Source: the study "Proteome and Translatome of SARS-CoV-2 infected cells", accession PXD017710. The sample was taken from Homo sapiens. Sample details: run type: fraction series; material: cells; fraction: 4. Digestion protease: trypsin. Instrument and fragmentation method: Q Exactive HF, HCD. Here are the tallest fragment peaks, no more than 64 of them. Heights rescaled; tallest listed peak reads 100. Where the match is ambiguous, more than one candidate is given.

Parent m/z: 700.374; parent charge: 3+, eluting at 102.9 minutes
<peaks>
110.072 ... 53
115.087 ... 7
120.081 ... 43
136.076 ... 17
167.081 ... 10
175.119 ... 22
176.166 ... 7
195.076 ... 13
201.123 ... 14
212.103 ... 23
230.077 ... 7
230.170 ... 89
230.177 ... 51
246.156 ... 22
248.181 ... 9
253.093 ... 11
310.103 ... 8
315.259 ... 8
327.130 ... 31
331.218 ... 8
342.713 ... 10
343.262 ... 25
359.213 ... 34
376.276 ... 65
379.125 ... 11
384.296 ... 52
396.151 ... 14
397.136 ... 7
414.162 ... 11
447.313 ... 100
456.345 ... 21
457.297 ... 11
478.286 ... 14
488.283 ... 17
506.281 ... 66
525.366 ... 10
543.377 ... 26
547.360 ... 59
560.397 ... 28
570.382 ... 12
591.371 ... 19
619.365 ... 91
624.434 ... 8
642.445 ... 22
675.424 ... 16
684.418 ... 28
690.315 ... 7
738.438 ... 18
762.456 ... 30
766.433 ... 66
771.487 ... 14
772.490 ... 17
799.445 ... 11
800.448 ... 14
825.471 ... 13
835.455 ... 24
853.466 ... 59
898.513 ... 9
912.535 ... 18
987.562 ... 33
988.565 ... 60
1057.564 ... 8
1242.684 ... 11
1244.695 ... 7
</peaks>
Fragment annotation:
120.08 F immonium
212.10 internal PN
230.08 internal ND
230.17 intact tag
327.13 internal PND
331.22 a1
359.21 b1
376.28 y1
414.16 internal SPND
447.31 y2
478.29 a2
506.28 b2
560.40 y3
591.37 a3
619.37 b3
675.42 y4
738.44 a4
762.46 y5
766.43 b4
825.47 a5
835.46 b5-18
853.47 b5
Sequence: (tmt)-EFLFSPNDSASDIAK(tmt), probability 99%
Chemical formula: C89[13C]8H149N19[15N]2O30; Calculated mass: 2098.0988 Da; Cleavages seen: 10 of 14; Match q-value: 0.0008